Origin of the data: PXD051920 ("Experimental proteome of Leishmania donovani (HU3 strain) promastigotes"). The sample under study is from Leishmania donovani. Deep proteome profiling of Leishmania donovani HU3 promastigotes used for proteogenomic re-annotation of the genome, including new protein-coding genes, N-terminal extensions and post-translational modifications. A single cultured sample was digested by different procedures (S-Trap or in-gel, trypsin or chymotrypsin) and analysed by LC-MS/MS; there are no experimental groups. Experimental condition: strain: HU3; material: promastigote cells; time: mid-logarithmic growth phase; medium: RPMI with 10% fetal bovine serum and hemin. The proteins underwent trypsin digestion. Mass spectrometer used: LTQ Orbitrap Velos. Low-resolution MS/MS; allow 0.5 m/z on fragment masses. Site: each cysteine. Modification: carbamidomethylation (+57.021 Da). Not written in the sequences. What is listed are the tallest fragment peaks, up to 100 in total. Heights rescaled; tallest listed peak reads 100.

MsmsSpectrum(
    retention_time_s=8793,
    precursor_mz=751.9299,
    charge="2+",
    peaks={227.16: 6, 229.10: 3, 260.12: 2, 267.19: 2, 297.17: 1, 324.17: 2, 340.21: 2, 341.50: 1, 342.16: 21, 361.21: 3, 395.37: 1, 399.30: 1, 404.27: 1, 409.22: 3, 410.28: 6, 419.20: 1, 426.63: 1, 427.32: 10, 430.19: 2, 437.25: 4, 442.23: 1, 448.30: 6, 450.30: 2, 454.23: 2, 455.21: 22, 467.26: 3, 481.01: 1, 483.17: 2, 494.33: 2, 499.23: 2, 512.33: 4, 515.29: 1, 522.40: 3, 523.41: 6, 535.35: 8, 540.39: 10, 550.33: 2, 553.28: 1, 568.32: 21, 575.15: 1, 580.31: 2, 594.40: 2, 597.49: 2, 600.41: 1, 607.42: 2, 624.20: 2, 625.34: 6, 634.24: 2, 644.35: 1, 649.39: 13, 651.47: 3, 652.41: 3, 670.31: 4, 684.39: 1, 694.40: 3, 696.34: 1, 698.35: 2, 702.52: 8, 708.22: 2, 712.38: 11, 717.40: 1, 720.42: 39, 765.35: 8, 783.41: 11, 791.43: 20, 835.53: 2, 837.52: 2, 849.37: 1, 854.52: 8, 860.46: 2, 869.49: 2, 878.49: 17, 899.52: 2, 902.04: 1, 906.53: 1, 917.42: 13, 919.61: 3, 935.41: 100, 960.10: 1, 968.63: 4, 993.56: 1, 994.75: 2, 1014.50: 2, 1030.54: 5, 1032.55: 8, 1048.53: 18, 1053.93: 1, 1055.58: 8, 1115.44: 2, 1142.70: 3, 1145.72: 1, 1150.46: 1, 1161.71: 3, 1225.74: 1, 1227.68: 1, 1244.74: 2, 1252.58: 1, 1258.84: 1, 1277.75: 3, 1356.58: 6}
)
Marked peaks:
y10	935.41
y7	720.42
b4	455.21
b5	568.32
b3	342.16
y8	791.43
y11	1048.53
y9	878.49
y6	649.39
y10-H2O	917.42
b7	712.38
b8	783.41
a5	540.39
a4	427.32
b8-H2O	765.35
b9	854.52
b11	1055.58
y5	535.35
b6	625.34
b14	1356.58
b2	227.16
y4	448.30
y11-H2O	1030.54
b4-H2O	437.25
b10	968.63
y12	1161.71
b7-H2O	694.40
y3	361.21
b12	1142.70
b5-H2O	550.33
b6-H2O	607.42
Ranking: {"LLDLLGSAANSSTLK": 0.99}
PTMs: none; Elemental formula: C65H115N17O23; Theoretical neutral mass: 1501.8352 Da; Mass error: +6.7 ppm; Share of listed intensity explained: 74%; Bond coverage: 12 of 14; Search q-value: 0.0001; Precursor neutral mass: 1501.845 Da